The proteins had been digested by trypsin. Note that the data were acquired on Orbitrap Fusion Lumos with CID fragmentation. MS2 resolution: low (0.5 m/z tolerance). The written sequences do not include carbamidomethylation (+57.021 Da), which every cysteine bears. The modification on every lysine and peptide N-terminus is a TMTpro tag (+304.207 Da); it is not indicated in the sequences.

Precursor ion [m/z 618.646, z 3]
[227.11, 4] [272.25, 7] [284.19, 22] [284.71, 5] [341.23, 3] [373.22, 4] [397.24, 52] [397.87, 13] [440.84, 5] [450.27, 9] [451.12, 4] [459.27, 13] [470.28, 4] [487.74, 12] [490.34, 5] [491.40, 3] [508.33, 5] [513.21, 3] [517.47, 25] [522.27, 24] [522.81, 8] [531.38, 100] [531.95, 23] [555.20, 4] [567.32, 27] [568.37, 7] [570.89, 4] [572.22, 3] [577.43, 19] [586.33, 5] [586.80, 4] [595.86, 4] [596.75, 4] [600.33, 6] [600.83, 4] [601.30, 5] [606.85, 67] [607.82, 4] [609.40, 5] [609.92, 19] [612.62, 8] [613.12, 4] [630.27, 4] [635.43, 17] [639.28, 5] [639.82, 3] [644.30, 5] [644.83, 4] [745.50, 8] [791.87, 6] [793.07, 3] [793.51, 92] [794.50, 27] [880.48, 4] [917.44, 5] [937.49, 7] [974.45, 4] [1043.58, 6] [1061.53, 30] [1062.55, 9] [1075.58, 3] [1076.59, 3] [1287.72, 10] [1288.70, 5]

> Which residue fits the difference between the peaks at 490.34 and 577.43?
The match is serine (S): gap 87.09, residue mass 87.03.

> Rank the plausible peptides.
GQSPAGDGSPEPPTPR
Assignment confidence: confident

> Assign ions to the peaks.
272.25 = y2, 373.22 = y3, 470.28 = y4, 567.32 = y5, 284.19 = y5²⁺, 793.51 = y7, 397.24 = y7²⁺, 880.48 = y8, 440.84 = y8²⁺, 937.49 = y9, 490.34 = b2, 577.43 = b3, 745.50 = b5, 917.44 = b7, 459.27 = b7²⁺, 974.45 = b8, 487.74 = b8²⁺, 1061.53 = b9, 531.38 = b9²⁺, 1287.72 = b11, 644.30 = b11²⁺, 791.87 = b14²⁺, 1043.58 = b9-H2O, 522.27 = b9-H2O²⁺, 570.89 = b10-H2O²⁺, 635.43 = b11-H2O²⁺, 612.62 = prec-H2O³⁺, 568.37 = y5 M+1, 794.50 = y7 M+1, 1062.55 = b9 M+1, 1288.70 = b11 M+1